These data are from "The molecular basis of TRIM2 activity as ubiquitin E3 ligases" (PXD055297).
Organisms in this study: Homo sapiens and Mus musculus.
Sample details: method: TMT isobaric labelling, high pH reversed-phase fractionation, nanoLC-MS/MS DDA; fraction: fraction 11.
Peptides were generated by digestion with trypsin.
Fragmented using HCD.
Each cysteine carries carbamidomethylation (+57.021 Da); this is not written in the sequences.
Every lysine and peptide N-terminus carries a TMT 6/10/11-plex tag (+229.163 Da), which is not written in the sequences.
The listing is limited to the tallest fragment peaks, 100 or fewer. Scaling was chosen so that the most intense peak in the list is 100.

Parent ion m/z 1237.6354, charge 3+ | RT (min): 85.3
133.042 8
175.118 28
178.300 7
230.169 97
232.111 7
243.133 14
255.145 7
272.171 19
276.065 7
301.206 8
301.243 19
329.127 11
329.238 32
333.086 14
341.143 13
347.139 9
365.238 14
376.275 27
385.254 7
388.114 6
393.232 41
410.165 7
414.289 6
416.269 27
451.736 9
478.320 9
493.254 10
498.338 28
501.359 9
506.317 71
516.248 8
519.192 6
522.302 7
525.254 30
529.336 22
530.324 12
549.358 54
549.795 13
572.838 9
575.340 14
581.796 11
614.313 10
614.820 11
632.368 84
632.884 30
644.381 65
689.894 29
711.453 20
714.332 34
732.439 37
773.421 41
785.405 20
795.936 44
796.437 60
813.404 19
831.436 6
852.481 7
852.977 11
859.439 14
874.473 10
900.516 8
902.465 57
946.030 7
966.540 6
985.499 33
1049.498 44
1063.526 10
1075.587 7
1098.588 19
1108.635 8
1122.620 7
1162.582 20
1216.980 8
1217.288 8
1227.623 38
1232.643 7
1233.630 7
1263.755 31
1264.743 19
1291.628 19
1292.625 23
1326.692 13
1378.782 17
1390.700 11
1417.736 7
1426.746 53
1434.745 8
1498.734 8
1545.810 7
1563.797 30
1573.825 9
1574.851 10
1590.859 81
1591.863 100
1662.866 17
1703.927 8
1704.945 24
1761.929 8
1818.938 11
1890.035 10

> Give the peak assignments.
m/z 133.04: imm C(cam)
m/z 175.12: y1
m/z 230.17: tag ion
m/z 301.24: a1
m/z 329.13: internal CVS-H2O
m/z 329.24: b1
m/z 333.09: internal GDC
m/z 347.14: internal CVS
m/z 416.27: b2
m/z 501.36: a3
m/z 522.30: y4
m/z 644.38: b4
m/z 689.89: y10²⁺
m/z 732.44: y6
m/z 773.42: b5
m/z 795.94: y12²⁺
m/z 796.44: y12²⁺ 13C
m/z 852.48: y13²⁺
m/z 852.98: y13²⁺ 13C
m/z 874.47: a6
m/z 902.47: b6
m/z 985.50: b7-CH4SO
m/z 1049.50: b7
m/z 1098.59: b8-CH4SO
m/z 1162.58: b8
m/z 1227.62: b9-CH4SO
m/z 1263.76: y9
m/z 1291.63: b9
m/z 1292.63: b9 13C
m/z 1326.69: b10-CH4SO
m/z 1378.78: y10
m/z 1390.70: b10
m/z 1498.73: b12-CH4SO
m/z 1573.83: y12-NH3
m/z 1590.86: y12
m/z 1591.86: y12 13C
m/z 1890.04: y15

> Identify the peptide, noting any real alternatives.
VSIDEEM(+15.99)LEVGDCVSVIPDDSSKPLYLAR, 99%